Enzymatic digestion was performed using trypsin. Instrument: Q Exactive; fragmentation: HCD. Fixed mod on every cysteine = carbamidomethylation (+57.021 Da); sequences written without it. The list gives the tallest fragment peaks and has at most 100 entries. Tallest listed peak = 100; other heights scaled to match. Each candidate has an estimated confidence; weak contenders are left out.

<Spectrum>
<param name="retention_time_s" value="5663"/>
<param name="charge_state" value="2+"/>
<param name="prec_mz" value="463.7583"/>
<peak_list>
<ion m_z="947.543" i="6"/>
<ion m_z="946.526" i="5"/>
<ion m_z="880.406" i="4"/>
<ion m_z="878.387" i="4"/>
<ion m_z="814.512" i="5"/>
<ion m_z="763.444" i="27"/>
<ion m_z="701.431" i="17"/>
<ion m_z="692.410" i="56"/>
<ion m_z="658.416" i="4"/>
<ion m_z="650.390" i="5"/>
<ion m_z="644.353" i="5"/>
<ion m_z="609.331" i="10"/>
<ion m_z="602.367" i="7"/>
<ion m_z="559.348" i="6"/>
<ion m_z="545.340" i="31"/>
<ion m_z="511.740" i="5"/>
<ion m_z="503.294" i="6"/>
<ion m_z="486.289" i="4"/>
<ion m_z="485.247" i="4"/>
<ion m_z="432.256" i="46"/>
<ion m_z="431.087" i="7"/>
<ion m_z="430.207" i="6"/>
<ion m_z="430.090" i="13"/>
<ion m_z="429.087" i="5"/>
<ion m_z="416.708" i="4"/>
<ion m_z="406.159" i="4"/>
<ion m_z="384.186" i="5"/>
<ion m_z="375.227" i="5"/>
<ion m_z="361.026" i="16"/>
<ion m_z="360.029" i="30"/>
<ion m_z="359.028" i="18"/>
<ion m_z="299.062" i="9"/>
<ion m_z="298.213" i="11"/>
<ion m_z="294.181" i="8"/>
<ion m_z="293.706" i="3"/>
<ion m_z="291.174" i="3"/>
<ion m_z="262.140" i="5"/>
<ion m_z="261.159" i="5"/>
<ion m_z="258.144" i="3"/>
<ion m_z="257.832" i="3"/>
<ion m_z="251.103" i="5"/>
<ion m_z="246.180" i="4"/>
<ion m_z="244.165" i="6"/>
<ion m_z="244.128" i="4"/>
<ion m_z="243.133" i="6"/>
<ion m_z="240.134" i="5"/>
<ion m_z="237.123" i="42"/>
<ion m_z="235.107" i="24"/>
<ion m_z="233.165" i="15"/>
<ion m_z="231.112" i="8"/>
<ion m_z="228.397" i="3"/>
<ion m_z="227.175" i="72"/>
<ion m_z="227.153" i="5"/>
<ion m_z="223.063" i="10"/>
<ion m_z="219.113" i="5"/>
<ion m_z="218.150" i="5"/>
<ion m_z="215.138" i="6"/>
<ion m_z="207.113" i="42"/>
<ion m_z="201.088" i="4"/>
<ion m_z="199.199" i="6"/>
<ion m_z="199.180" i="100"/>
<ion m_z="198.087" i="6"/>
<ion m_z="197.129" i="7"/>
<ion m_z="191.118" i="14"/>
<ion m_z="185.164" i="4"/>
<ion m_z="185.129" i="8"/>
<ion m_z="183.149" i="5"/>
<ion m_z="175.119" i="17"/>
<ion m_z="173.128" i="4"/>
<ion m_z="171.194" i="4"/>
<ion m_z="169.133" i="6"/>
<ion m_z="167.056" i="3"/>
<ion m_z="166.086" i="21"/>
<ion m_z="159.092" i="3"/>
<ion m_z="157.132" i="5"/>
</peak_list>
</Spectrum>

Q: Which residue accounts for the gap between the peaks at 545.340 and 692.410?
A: The gap comes to 147.070. The residue that fits is phenylalanine (F), residue mass 147.068.

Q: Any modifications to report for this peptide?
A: None to report.

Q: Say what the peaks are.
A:
y1+ +R 175.119
y4+ +GSL 432.256
y5+ +I 545.340
y6+ +F 692.410
y7+ +A 763.444
b2+ +YA 235.107
a2+ 207.113
int IGS-H2O 240.134
int IGS 258.144

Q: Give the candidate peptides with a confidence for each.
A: YAFIGSLR [confident]

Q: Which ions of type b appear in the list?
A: b2.

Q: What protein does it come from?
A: NADH-quinone oxidoreductase subunit H (nuoH, O67336), residues 147 to 154.